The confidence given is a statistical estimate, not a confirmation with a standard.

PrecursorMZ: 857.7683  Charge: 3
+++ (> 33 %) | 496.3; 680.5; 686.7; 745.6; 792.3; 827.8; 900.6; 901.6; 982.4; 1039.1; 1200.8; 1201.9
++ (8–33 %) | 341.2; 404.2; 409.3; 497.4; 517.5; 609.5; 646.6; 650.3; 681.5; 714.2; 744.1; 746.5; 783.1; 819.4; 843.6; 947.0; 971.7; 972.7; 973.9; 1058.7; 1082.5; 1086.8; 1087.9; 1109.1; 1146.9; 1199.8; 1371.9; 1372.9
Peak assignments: 341.2 (y6²⁺); 409.3 (y3); 496.3 (y4); 497.4 (y4 13C); 517.5 (b2); 609.5 (y5); 646.6 (b3); 680.5 (y6); 681.5 (y6 13C); 686.7 (y13²⁺); 714.2 (b10²⁺); 745.6 (b4); 746.5 (b4 13C); 792.3 (b12-H2O²⁺); 827.8 (b13-H2O²⁺); 843.6 (y7); 900.6 (y8); 901.6 (y8 13C); 947.0 (b15²⁺); 971.7 (y9); 972.7 (y9 13C); 982.4 (b16²⁺); 1058.7 (y10 or a7); 1082.5 (b18²⁺); 1086.8 (b7); 1087.9 (b7 13C); 1200.8 (b8); 1201.9 (b8 13C); 1371.9 (y13); 1372.9 (y13 13C)
Candidate: (+304.21)-VLEVDPENPESSAGYAISAYR (high, 99%)
Modified residues: a TMTpro tag on the N-terminus
Monoisotopic mass: 2570.2825 Da
Precursor error: +0.2 ppm
Intensity explained: 84%
Cleavages seen: 13 of 20
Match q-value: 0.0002
Source protein: Antiviral innate immune response effector IFIT1 (IFIT1, P09914)
Protein positions: 167-187
Order taken from the database: V1-L2, D5-E7, P9-E10, A19-R21

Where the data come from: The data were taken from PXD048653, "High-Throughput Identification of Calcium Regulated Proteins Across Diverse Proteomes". Taxonomy: Homo sapiens. Sample details: strain: HEK293T; material: cell lysate, soluble fraction after heating; treatment: thermal gradient 42-62 °C (PISA). Enzyme: trypsin. These are CID spectra acquired on Orbitrap Eclipse. Fragment m/z values are accurate only to about 0.5.